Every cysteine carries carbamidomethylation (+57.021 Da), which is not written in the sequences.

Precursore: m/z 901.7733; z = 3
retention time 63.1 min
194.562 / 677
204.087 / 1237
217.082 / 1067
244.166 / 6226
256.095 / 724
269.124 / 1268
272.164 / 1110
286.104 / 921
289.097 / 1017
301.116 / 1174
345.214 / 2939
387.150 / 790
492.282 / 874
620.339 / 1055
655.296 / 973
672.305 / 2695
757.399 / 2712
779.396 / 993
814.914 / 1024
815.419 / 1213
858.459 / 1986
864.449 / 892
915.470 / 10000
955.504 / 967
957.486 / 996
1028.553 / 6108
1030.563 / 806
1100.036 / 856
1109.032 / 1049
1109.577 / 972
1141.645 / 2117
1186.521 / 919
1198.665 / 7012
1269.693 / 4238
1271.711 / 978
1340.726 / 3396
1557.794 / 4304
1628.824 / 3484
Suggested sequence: LASSETSNGEVAGCAAGLLGTHQFTPK
Confidence: confident
Modified residues: only the fixed ones; Elemental formula: C114H183N33O41S; Precursor error: +0.4 ppm; Matched intensity: 80%; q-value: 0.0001; Protein's organism: Dreissena polymorpha; Neutral mass: 2702.298 Da; Order taken from the database: L1-S3, S4-N8, G9-E10, G13-C14, G20-T21, P26-K27
Ion assignments: 244.166 [y2] | 345.214 [y3] | 492.282 [y4] | 620.339 [y5] | 757.399 [y6] | 915.470 [y8] | 1028.553 [y9] | 1141.645 [y10] | 1198.665 [y11] | 1269.693 [y12] | 1340.726 [y13] | 1557.794 [y15] | 779.396 [y15^2] | 1628.824 [y16] | 814.914 [y16^2] | 864.449 [y17^2] | 957.486 [y19^2] | 272.164 [b3] | 1100.036 [y22-NH3^2] | 1186.521 [b13-NH3] | 217.082 [int SE] | 289.097 [int AGC] | 301.116 [int NGE] | 815.419 [y16^2 M+1]

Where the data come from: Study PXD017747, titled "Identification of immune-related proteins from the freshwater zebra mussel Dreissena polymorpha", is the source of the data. Sample origin: Dreissena polymorpha. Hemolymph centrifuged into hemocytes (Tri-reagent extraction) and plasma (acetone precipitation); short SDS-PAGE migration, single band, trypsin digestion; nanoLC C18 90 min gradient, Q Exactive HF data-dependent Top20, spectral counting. The peptides come from proteins digested with trypsin. Data were collected on Q Exactive HF.